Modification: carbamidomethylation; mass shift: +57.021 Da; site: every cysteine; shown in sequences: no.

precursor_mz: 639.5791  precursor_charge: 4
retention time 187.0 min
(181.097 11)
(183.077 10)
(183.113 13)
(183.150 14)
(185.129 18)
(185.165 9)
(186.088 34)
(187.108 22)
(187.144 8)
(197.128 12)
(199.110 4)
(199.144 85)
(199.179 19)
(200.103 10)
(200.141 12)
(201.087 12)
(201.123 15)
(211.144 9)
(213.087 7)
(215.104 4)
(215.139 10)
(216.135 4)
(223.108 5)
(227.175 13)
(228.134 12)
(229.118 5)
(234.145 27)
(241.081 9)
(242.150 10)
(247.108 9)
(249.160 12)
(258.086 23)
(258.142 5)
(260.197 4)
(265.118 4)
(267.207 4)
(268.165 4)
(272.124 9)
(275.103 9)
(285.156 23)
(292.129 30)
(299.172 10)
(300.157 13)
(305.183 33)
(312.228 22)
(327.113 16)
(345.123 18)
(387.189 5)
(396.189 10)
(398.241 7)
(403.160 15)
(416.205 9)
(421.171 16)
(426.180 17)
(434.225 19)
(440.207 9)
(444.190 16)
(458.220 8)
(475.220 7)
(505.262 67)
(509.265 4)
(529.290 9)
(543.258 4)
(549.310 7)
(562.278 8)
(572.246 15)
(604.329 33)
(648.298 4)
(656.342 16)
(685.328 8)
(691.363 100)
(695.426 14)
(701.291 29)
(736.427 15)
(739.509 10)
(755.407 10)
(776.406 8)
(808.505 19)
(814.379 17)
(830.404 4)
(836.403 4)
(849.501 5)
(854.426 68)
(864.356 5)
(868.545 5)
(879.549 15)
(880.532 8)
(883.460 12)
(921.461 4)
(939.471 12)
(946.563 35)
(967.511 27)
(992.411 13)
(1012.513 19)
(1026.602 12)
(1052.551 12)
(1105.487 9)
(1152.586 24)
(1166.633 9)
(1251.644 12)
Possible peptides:
1. VVLPCSVQEYQVGQLYSVAEASK selected as M+1 (prob. 90%)
Modified residues: only the fixed ones | Calculated monoisotopic mass: 2553.2785 Da | Bonds covered: 16 of 22 | Organism: Homo sapiens | Order not fixed by the main ion series: P4-S6, Y10-Q11, G13-Q14, S22-K23
Assignments: 199.14: b2 | 216.14: y2-H2O | 234.15: y2 | 258.14: int. SVA | 272.12: int. AEA | 285.16: int. QVG | 299.17: int. GQL | 300.16: int. VAE | 305.18: y3 | 312.23: b3 | 327.11: int. PCS-H2O | 345.12: int. PCS | 387.19: int. SVAE | 398.24: int. VGQL | 403.16: int. QEY-H2O | 421.17: int. QEY | 434.23: y4 | 444.19: int. PCSV | 505.26: y5 | 572.25: int. PCSVQ | 604.33: y6 | 656.34: b6 | 691.36: y7 | 701.29: int. PCSVQE | 755.41: b7 | 836.40: y15^2 | 854.43: y8 | 883.46: b8 | 967.51: y9 | 1012.51: b9 | 1152.59: y11 | 1251.64: y12

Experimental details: Taxon: Homo sapiens. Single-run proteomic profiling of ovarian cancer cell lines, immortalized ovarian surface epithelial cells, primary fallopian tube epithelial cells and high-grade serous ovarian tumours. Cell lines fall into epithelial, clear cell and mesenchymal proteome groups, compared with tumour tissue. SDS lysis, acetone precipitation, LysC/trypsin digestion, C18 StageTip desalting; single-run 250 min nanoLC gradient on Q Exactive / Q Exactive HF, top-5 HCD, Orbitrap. The sample: material: cell line; strain: OVCAR5. Digest: trypsin. The spectra were recorded with HCD fragmentation.